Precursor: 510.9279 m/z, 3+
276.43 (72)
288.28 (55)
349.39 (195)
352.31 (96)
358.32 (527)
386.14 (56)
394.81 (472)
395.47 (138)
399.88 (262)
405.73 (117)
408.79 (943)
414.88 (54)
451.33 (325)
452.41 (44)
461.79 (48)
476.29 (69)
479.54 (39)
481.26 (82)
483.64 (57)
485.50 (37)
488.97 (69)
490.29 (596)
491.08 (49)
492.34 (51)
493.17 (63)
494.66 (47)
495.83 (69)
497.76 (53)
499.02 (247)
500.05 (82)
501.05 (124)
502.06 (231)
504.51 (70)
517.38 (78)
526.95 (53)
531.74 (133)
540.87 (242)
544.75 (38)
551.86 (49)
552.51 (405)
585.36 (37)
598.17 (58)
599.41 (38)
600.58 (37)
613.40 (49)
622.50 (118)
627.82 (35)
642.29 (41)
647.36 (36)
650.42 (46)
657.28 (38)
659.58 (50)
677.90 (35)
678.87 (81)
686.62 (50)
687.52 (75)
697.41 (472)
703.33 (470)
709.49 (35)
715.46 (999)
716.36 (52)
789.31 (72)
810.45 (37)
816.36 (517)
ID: SRGTDWIYTYLR, probability 99%
Modified residues: none
Chemical formula: C70H103N19O20
Mass error: -0.5 ppm
Measured neutral mass: 1529.762 Da
Order not fixed by the main ion series: S1-D5
Peak labels: 288.28 -> y2, 451.33 -> y3, 552.51 -> y4, 715.46 -> y5, 358.32 -> y5++, 517.38 -> b5, 703.33 -> b6, 352.31 -> b6++, 816.36 -> b7, 408.79 -> b7++, 490.29 -> b8++, 540.87 -> b9++, 622.50 -> b10++, 678.87 -> b11++, 499.02 -> y7-H2O++, 399.88 -> b7-H2O++, 481.26 -> b8-H2O++, 531.74 -> b9-H2O++, 452.41 -> y3 13C, 716.36 -> y5 13C

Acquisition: Organisms in this study: Bathymodiolus thermophilus and Bathymodiolus azoricus. The sample: material: gill tissue. Protease: trypsin. The fragment scans are low resolution (about ±0.5 m/z).